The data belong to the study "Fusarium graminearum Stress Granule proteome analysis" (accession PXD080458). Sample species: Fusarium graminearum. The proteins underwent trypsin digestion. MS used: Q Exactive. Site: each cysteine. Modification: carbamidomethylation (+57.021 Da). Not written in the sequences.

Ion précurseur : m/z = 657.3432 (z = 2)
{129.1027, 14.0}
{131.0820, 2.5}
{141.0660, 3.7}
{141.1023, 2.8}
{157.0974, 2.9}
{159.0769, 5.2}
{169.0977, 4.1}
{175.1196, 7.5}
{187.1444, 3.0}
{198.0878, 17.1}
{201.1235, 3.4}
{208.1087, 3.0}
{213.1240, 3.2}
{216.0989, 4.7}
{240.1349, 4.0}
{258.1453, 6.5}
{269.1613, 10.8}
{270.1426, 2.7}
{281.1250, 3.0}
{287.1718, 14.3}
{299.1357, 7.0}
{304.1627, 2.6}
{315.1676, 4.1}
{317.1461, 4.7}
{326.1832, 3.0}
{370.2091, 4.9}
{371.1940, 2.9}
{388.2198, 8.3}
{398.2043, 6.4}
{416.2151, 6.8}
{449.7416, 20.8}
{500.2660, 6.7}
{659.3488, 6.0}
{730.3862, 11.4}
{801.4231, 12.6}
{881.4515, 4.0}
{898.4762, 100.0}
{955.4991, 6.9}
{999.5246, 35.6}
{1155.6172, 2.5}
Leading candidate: GTGVTPAANQIER
Match confidence: confident
Molecular formula: C54H92N18O20
Error: -1.3 ppm
Cleavages seen: 9 of 12
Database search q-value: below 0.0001
Protein: NADP-dependent oxidoreductase domain-containing protein (FUG_LOCUS211449, A0A2H3GWQ3)
Protein positions: 185-197
Taxon: Gibberella zeae
Observed mass: 1312.672 Da
Order not fixed by the main ion series: G1-T2, N9-I11
Peak annotations:
m/z 175.1196: y1
m/z 304.1627: y2
m/z 659.3488: y5
m/z 730.3862: y6
m/z 801.4231: y7
m/z 898.4762: y8
m/z 449.7416: y8++
m/z 999.5246: y9
m/z 500.2660: y9++
m/z 1155.6172: y11
m/z 159.0769: b2
m/z 216.0989: b3
m/z 315.1676: b4
m/z 416.2151: b5
m/z 881.4515: y8-NH3
m/z 141.0660: b2-H2O
m/z 198.0878: b3-H2O
m/z 398.2043: b5-H2O
m/z 131.0820: a2
m/z 287.1718: a4
m/z 388.2198: a5
m/z 129.1027: int(GV-CO)
m/z 141.1023: int(PA-CO)
m/z 157.0974: int(GV)
m/z 169.0977: int(PA)
m/z 201.1235: int(VT)
m/z 240.1349: int(PAA)
m/z 258.1453: int(TGV)
m/z 371.1940: int(QIE)